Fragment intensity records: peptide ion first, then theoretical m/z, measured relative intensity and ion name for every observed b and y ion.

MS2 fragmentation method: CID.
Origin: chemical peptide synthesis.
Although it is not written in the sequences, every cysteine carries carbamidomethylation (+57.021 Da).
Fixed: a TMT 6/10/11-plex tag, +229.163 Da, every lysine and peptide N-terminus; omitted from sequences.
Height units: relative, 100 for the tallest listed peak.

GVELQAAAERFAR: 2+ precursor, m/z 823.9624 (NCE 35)
287.192:10% <b1>;
375.206:2% <y6 2+>;
386.260:20% <b2>;
393.224:37% <y3>;
515.303:100% <b3>;
549.326:54% <y4>;
566.815:22% <y10 2+>;
627.854:20% <b10 2+>;
628.387:34% <b4>;
631.336:5% <y11 2+>;
678.368:5% <y5>;
680.870:7% <y12 2+>;
701.388:22% <b11 2+>;
736.907:49% <b12 2+>;
749.405:10% <y6>;
756.445:41% <b5>;
827.482:15% <b6>;
891.480:20% <y8>;
898.520:29% <b7>;
969.557:27% <b8>;
1019.538:12% <y9>;
1098.599:90% <b9>;
1132.622:71% <y10>;
1254.700:12% <b10>;
1261.665:12% <y11>;
1360.733:2% <y12>;
1401.769:10% <b11>;
1472.806:59% <b12>

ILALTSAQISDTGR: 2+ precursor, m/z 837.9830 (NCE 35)
333.188:68% <y3>;
343.254:53% <b1>;
448.215:5% <y4>;
456.338:63% <b2>;
518.257:4% <y10 2+>;
527.375:88% <b3>;
535.247:14% <y5>;
640.460:63% <b4>;
648.331:13% <y6>;
741.507:41% <b5>;
776.390:15% <y7>;
847.427:21% <y8>;
899.576:13% <b7>;
934.459:51% <y9>;
1027.635:35% <b8>;
1035.506:85% <y10>;
1140.719:26% <b9>;
1148.591:61% <y11>;
1219.628:73% <y12>;
1227.751:9% <b10>;
1332.712:100% <y13>;
1342.778:68% <b11>;
1443.826:2% <b12>;
1500.847:5% <b13>

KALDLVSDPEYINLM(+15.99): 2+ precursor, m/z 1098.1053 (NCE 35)
393.180:2% <y3>;
506.264:2% <y4>;
587.428:4% <b1>;
650.897:34% <b8 2+>;
658.465:2% <b2>;
669.328:3% <y5>;
763.945:17% <b10 2+>;
771.549:4% <b3>;
845.477:42% <b11 2+>;
886.576:27% <b4>;
895.423:35% <y7>;
902.019:36% <b12 2+>;
959.040:66% <b13 2+>;
999.660:12% <b5>;
1010.450:2% <y8>;
1015.582:67% <b14 2+>;
1098.729:2% <b6>;
1185.761:6% <b7>;
1300.788:100% <b8>;
1309.634:3% <y11>;
1526.883:6% <b10>;
1689.946:6% <b11>;
1803.030:8% <b12>;
1917.073:2% <b13>

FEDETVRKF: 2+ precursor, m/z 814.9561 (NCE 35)
377.239:9% <b1>;
440.284:5% <y5 2+>;
504.806:46% <y6 2+>;
506.281:22% <b2>;
523.344:18% <y2>;
553.788:6% <b7 2+>;
562.319:21% <y7 2+>;
621.308:100% <b3>;
626.840:4% <y8 2+>;
679.445:7% <y3>;
732.417:43% <b8 2+>;
750.351:20% <b4>;
778.514:6% <y4>;
851.398:6% <b5>;
879.561:19% <y5>;
950.467:6% <b6>;
1008.604:78% <y6>;
1106.568:16% <b7>;
1123.631:20% <y7>;
1252.673:9% <y8>

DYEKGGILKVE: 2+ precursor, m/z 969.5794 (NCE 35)
345.197:8% <b1>;
508.260:3% <b2>;
554.806:1% <b6 2+>;
604.387:12% <y3>;
611.348:3% <b7 2+>;
637.303:11% <b3>;
651.431:26% <y8 2+>;
667.890:3% <b8 2+>;
715.953:3% <y9 2+>;
717.471:12% <y4>;
797.484:100% <y10 2+>;
830.555:4% <y5>;
846.519:98% <b9 2+>;
887.576:9% <y6>;
896.053:92% <b10 2+>;
944.598:20% <y7>;
994.561:12% <b4>;
1051.582:7% <b5>;
1108.604:7% <b6>;
1221.688:14% <b7>;
1301.856:13% <y8>;
1334.772:16% <b8>;
1430.898:3% <y9>;
1593.962:8% <y10>;
1692.030:1% <b9>